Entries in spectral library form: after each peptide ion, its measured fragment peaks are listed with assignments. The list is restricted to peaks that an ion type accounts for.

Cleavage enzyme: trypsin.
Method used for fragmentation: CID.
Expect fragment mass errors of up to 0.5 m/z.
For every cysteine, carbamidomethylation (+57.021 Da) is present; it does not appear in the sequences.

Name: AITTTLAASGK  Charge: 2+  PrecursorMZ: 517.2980
> 157.2; 850 (a2)
> 185.1; 1432 (b2)
> 187.2; 2576 (y2-NH3)
> 286.3; 663 (b3)
> 291.3; 859 (y3)
> 362.3; 1404 (y4)
> 369.2; 874 (b4-H2O)
> 425.4; 1425 (y9++)
> 433.3; 2893 (y5)
> 546.3; 2874 (y6)
> 583.3; 580 (b6-H2O)
> 601.3; 764 (b6)
> 647.4; 2673 (y7)
> 654.4; 600 (b7-H2O)
> 672.4; 682 (b7)
> 743.5; 542 (b8)
> 748.5; 2463 (y8)
> 831.5; 478 (y9-H2O)
> 849.5; 10000 (y9)
> 850.5; 596 (y9 M+1)
Assignment confidence: secure